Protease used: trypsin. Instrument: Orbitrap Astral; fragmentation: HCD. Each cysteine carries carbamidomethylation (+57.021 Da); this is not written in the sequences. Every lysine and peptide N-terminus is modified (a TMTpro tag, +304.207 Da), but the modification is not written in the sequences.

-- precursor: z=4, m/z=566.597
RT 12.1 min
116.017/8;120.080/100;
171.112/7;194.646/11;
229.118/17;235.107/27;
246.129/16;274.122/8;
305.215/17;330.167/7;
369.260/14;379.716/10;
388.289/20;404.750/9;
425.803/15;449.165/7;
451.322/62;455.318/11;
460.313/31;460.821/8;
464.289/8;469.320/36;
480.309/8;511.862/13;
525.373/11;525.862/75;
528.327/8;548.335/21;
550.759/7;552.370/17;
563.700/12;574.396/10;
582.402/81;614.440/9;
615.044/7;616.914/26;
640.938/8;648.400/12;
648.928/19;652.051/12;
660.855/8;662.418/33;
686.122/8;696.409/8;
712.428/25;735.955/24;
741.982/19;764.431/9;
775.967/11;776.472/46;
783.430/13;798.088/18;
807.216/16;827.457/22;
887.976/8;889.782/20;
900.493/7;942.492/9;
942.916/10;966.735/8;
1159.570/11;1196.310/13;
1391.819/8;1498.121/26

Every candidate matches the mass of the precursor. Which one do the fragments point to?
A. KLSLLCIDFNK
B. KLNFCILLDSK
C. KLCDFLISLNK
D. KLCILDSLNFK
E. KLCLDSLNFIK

A (KLSLLCIDFNK). Matching b and y ions: 10 for A, 3 for B, 3 for C, 5 for D and 3 for E.

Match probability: 99%
Peaks accounted for:
immonium F 120.080
b5++ 582.402
b4++ 525.862
y1 451.322
b8++ 776.472
b3++ 469.320
b6++ 662.418
b3-H2O++ 460.313
y3 712.428
y4 827.457
y2-NH3 548.335
whole tag 305.215
ID internal 229.118
LC-CO internal 246.129
b2++ 425.803
b1++ 369.260
LC internal 274.122